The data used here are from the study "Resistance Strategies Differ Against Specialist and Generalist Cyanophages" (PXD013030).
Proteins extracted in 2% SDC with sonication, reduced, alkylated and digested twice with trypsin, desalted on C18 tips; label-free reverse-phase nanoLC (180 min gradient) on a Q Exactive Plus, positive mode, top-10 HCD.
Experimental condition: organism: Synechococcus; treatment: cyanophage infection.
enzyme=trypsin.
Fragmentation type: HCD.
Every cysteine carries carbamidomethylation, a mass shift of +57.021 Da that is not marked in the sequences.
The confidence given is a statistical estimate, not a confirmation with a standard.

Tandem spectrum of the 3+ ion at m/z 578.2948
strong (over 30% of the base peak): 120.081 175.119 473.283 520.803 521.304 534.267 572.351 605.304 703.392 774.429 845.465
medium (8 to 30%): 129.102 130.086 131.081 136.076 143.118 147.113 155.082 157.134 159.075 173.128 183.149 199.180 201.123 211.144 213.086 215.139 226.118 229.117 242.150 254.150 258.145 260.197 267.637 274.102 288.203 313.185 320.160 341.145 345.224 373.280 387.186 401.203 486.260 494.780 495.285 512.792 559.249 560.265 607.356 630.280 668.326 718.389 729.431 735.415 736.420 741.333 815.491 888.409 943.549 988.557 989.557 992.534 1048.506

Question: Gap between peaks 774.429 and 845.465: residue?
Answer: Spacing 71.036 -> alanine (A), residue mass 71.037.

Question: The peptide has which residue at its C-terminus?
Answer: R = arginine.

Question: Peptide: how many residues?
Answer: Its length is 16 residues.

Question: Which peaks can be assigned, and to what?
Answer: imm(F) at 120.081; a2 at 131.081; b2 at 159.075; y1 at 175.119; b3-H2O at 254.150; y2 at 288.203; internal-PDQ at 341.145; y3 at 345.224; b4 at 401.203; y4 at 473.283; internal-PDQFA at 559.249; y5 at 572.351; y6 at 703.392; y7 at 774.429; y8 at 845.465; b8 at 888.409; y9 at 992.534

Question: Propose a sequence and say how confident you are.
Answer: ASLEPDQFAAMVQGIR
Confidence: very high, 99%
Likely co-fragmented peptide: SADLVSLGSDALAPFDR (3+), giving b3 at 274.102; b4 at 387.186; y4 at 534.267; y5 at 605.304; y6 at 718.389; y10 at 1048.506